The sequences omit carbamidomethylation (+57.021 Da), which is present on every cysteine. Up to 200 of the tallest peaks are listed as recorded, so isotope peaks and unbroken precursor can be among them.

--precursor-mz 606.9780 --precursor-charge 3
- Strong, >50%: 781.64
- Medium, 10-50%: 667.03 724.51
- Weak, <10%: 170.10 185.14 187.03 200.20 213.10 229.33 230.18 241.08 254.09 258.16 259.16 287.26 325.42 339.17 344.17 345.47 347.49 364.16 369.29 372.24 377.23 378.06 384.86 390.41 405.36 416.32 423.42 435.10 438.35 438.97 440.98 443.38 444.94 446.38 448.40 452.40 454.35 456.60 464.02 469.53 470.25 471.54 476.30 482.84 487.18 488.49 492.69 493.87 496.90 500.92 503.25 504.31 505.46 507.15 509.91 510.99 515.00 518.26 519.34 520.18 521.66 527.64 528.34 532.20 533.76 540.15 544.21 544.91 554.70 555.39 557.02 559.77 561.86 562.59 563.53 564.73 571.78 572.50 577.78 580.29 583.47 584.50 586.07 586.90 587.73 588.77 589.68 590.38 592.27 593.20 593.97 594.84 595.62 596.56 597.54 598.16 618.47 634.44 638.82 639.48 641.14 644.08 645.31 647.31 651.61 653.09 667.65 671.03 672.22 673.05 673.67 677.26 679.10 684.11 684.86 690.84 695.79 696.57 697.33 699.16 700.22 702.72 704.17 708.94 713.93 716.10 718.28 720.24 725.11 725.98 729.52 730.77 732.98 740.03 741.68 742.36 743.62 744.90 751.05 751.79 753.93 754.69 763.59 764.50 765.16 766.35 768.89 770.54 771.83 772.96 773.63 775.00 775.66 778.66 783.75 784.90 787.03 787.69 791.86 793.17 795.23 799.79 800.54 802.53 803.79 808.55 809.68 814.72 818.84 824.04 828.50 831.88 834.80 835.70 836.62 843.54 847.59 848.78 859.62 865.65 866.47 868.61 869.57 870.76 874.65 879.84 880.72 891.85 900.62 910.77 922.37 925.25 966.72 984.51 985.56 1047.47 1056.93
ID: AWNDPIIETYRDAVR, probability 99%
Modifications: none | Precursor error: +3.4 ppm | Intensity explained: 60% | Bond coverage: 4 of 14 | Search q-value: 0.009 | Protein: Tyrosinase (GGE66_006743, A0A7W7E3W6) | Species: Rhizobium leguminosarum | Observed mass: 1817.912 Da | Peptide ends: one end was not made by the enzyme
Fragment annotation: 667.03 -> y11++, 724.51 -> y12++, 781.64 -> y13++, 583.47 -> y14+++, 258.16 -> b2, 598.16 -> y5-H2O, 230.18 -> a2

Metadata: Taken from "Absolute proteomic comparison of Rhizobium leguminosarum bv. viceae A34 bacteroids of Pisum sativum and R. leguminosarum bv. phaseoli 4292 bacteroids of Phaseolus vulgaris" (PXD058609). Bacteroids purified from nodules, proteins acetone-precipitated, reduced, alkylated, digested with trypsin/Lys-C, spiked with Hi3 Phos B standard; nanoACQUITY UPLC 100 min gradient, LTQ-Orbitrap. Recorded for this sample: material: root nodule bacteroids. The proteins were cleaved with trypsin. The peptide ions were fragmented by CID; the mass spectrometer was LTQ Orbitrap. Fragments were measured at unit resolution, so match them within 0.5 m/z.